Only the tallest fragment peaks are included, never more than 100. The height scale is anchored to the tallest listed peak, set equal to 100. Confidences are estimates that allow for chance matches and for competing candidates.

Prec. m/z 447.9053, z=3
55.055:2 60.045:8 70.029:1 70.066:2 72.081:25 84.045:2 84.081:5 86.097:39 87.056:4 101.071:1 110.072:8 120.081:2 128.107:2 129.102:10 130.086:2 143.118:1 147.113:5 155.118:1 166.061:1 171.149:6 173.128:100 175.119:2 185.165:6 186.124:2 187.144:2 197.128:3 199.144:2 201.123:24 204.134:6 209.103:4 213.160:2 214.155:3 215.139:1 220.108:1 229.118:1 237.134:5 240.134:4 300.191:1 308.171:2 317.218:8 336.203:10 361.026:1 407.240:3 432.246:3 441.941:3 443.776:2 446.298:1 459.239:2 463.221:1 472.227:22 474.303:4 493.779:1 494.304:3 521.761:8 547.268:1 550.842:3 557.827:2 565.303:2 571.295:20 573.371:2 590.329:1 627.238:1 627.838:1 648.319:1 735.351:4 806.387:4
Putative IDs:
1) SLVVHASTDDLGK, probability 0.99
Modifications: none
Mass error: +0.4 ppm
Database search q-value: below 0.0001
From protein: Superoxide dismutase [Cu-Zn] (SOD1, J9VLJ9)
Position in protein: 117-129
Species: Cryptococcus neoformans
Neutral mass: 1340.694 Da
Order not shown by the fragments: none
Assignments: 173.128 = a2 | 86.097 = immonium L/I | 72.081 = immonium V | 201.123 = b2 | 472.227 = y9 2+ | 571.295 = y11 2+ | 336.203 = internal VVH | 129.102 = y1-H2O | 317.218 = y3 | 110.072 = immonium H | 60.045 = a1 | 521.761 = y10 2+ | 185.165 = internal LV-CO | 204.134 = y2 | 171.149 = internal VV-CO | 147.113 = y1 | 84.081 = immonium K-NH3 | 237.134 = internal VH | 806.387 = y8 | 735.351 = y7 | 209.103 = internal HA | 407.240 = internal VVHA | 432.246 = y4 | 213.160 = internal LV | 199.144 = internal VV | 130.086 = y1-NH3 | 308.171 = internal VHA | 186.124 = y2-H2O | 627.838 = y12 2+ | 648.319 = y6 | 463.221 = y9-H2O 2+ | 229.118 = internal DL | 300.191 = b3 | 547.268 = y5

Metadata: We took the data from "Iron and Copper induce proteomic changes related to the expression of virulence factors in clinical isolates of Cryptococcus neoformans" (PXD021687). Material from Cryptococcus neoformans VNI was analysed. The digest was prepared with trypsin. Mass spectrometer: Q Exactive HF.